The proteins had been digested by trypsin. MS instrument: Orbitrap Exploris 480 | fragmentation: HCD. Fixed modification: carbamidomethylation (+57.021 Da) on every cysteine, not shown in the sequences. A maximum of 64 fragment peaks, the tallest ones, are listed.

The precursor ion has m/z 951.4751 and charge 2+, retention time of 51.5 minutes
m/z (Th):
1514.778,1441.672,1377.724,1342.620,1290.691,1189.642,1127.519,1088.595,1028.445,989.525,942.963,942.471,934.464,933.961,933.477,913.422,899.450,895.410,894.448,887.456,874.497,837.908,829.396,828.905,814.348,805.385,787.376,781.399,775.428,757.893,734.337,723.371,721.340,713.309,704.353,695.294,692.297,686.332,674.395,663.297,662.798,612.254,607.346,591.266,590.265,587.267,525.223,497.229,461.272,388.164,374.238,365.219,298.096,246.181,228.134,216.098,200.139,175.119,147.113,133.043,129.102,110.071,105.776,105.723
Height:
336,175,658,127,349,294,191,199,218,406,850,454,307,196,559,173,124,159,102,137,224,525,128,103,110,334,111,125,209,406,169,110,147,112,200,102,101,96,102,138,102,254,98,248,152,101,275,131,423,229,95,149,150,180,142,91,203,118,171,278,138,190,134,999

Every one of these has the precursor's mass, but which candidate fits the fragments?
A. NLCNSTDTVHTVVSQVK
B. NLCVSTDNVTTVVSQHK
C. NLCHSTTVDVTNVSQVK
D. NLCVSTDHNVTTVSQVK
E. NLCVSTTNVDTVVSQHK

C, namely NLCHSTTVDVTNVSQVK. Matched b and y ions: 13 for A, 7 for B, 26 for C, 13 for D and 7 for E.

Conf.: firm
Peak annotations: 110.071 (imm(H)), 129.102 (y1-H2O), 133.043 (imm(C(cam))), 147.113 (y1), 200.139 (a2), 216.098 (internal TN), 228.134 (b2), 246.181 (y2), 298.096 (internal CH), 374.238 (y3), 388.164 (b3), 461.272 (y4), 497.229 (a4), 525.223 (b4), 612.254 (b5), 662.798 (b12-H2O^2+), 663.297 (b12-NH3^2+), 695.294 (b6-H2O), 713.309 (b6), 721.340 (b13^2+), 757.893 (y14^2+), 775.428 (y7), 814.348 (b7), 828.905 (y15-H2O^2+), 829.396 (y15-NH3^2+), 837.908 (y15^2+), 874.497 (y8), 894.448 (y16^2+), 895.410 (b8-H2O), 913.422 (b8), 942.471 (p-H2O^2+), 942.963 (p-NH3^2+), 989.525 (y9), 1028.445 (b9), 1088.595 (y10), 1127.519 (b10), 1189.642 (y11), 1290.691 (y12), 1377.724 (y13), 1441.672 (b13), 1514.778 (y14)